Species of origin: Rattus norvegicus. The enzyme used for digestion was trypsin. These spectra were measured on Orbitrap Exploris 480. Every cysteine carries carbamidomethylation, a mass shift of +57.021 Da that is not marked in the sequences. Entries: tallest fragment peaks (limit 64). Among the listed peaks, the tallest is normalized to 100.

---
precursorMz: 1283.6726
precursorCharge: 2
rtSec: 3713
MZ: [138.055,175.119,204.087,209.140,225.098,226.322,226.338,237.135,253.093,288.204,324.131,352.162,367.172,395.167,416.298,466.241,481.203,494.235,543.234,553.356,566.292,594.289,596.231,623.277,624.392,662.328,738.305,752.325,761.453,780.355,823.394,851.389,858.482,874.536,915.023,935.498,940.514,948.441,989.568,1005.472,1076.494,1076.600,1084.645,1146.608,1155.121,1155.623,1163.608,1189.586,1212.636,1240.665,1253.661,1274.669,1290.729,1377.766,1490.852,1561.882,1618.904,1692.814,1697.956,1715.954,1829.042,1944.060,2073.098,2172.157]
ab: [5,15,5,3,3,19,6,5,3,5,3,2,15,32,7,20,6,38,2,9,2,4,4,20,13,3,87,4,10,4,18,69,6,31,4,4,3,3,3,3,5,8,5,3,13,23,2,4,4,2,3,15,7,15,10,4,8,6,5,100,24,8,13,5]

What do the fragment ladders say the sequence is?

The precursor appears at m/z 1283.6726 with charge 2+; its neutral mass is 2565.331 Da.

In the y series, reading runs from the C-terminus and begins at water plus a proton (19.018):
y1 175.119: +156.101 = R
y2 288.204: +113.085 = L/I
y3 416.298: +128.094 = K
y4 553.356: +137.058 = H
y5 624.392: +71.036 = A
y6 761.453: +137.061 = H
y7 874.536: +113.083 = L/I
y8 989.568: +115.032 = D
y9 1076.600: +87.032 = S
y11 1290.729: +214.129 = maybe L/I + T; order not shown
y12 1377.766: +87.037 = S
y13 1490.852: +113.086 = L/I
y14 1561.882: +71.030 = A
y15 1618.904: +57.022 = G
y16 1715.954: +97.050 = P
y17 1829.042: +113.088 = L/I
y18 1944.060: +115.018 = D
y19 2073.098: +129.038 = E
MH+ - last y ion: 493.24 = a gap of unknown composition

From the N-terminus, the b series, with one proton (1.007) as its origin:
b(n) 395.167: +394.160 = a gap of unknown composition
b(n) 494.235: +99.068 = V
b(n) 623.277: +129.042 = E
b(n) 738.305: +115.028 = D
b(n) 851.389: +113.084 = L/I
b(n) 948.441: +97.052 = P
b(n) 1005.472: +57.031 = G
b(n) 1076.494: +71.022 = A
b(n) 1189.586: +113.092 = L/I
b(n) 1692.814: +503.228 = a gap of unknown composition

So far the sequence reads [394.160 Da]VEDLPGALS[214.129 Da]SDLHAHKLR, with masses in place of the unread parts. I and L are not distinguished.

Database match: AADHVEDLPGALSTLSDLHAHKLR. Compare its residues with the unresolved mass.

AADH weighs 394.160, for the gap of 394.160.
TL weighs 214.132, for the gap of 214.129.
Its calculated mass is 2565.330 Da, and the precursor gives 2565.331.

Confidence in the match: near certain
Peak labels: y(1) at 175.12, internal HV-CO at 209.14, internal DH-CO at 225.10, internal HV at 237.14, internal DH at 253.09, y(2) at 288.20, internal ADH at 324.13, internal DHV at 352.16, a(4) at 367.17, b(4) at 395.17, y(3) at 416.30, a(5) at 466.24, internal DHVE at 481.20, b(5) at 494.24, y(4) at 553.36, b(6) at 623.28, y(5) at 624.39, b(7) at 738.31, y(6) at 761.45, a(8) at 823.39, b(8) at 851.39, y(16)++ at 858.48, y(7) at 874.54, y(17)++ at 915.02, b(9) at 948.44, y(8) at 989.57, b(10) at 1005.47, b(11) at 1076.49, y(9) at 1076.60, y(21)-NH3++ at 1146.61, y(21)++ at 1155.12, y(21)++ 13C at 1155.62, b(12) at 1189.59, y(22)++ at 1212.64, parent-H2O++ at 1274.67, y(11) at 1290.73, y(12) at 1377.77, y(13) at 1490.85, y(14) at 1561.88, y(15) at 1618.90, b(17) at 1692.81, y(16)-H2O at 1697.96, y(16) at 1715.95, y(17) at 1829.04, y(18) at 1944.06, y(19) at 2073.10